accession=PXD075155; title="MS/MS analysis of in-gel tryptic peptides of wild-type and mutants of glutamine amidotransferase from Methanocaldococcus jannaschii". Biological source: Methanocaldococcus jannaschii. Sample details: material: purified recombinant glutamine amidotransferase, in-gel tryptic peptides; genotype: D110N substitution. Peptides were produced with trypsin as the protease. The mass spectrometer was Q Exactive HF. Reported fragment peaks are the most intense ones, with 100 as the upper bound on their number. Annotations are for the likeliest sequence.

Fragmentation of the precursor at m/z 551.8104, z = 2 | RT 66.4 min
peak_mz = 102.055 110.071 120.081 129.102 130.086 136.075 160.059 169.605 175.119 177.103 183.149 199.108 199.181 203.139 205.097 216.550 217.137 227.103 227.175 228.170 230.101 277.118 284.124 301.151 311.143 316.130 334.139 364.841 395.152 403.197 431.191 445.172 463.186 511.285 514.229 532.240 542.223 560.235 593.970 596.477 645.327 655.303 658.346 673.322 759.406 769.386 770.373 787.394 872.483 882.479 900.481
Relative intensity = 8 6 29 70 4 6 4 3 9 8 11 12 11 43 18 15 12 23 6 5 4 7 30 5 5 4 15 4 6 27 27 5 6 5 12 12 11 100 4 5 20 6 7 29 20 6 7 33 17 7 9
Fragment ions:
- 203.139: y2
- 787.394: b7
- 120.081: imm F
- 759.406: a7
- 872.483: a8
- 900.481: b8
- 102.055: imm E
- 658.346: b6
- 882.479: b8-H2O
- 770.373: b7-NH3
- 769.386: b7-H2O
- 228.170: b2
- 511.285: b5
Best hit: KVPEGFEILA
Assignment confidence: 99%
Mods: none; Theoretical neutral mass: 1101.6070 Da; Precursor mass error: -0.7 ppm; Intensity explained: 26%; Measured neutral mass: 1101.606 Da